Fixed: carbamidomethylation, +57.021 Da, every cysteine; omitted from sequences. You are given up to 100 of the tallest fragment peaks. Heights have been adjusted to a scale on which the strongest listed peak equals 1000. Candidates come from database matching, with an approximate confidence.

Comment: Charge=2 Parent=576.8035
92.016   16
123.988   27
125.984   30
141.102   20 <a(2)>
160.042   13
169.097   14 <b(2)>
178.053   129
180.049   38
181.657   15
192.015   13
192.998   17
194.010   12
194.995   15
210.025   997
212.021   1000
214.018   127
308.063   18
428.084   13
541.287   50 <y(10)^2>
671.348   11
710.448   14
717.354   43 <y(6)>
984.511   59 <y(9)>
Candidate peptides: {"APPGILS(fo)DAQR": "35%"}

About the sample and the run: In terms of species, the sample is from Mus musculus. Conditions of this sample: material: keratinocytes; genotype: Cre-inducible TurboID-MAP3K1 transgenic. Enzyme used for proteolysis: trypsin. Acquisition: HCD on Orbitrap Eclipse.